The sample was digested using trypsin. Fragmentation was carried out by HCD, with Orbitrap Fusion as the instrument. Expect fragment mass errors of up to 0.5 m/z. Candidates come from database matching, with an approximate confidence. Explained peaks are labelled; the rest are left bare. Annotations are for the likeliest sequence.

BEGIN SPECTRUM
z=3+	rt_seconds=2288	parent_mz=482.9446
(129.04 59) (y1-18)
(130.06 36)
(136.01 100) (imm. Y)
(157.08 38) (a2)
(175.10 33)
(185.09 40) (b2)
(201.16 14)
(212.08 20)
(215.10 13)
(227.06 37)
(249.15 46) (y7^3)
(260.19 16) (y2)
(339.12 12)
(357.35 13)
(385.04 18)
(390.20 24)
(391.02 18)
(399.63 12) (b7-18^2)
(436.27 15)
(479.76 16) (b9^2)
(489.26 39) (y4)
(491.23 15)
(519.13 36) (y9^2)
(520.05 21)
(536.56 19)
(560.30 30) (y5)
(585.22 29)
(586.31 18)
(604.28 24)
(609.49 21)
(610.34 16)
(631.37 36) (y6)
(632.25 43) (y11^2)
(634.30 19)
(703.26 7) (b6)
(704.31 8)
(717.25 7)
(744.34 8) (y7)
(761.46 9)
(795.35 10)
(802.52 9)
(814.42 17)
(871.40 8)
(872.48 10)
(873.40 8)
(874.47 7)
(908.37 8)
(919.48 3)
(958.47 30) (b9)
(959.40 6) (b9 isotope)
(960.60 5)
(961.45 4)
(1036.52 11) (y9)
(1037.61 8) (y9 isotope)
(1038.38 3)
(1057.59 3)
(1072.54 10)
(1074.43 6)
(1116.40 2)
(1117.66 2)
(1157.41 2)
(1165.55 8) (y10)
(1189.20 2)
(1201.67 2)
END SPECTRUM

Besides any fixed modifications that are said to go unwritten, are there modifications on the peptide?
No modifications to list.

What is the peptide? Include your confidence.
1) LAPEYEIAATKLK - very strong, 99%

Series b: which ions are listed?
b2, b6 and b9.

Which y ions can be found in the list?
y2, y4, y5, y6, y7, y9, y10 and y11.

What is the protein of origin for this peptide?
Protein disulfide-isomerase (pdia3.S, Q7ZWU3), residues 59 to 71.

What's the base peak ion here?
The m/z 136.01 peak is imm. Y, meaning the immonium ion of tyrosine.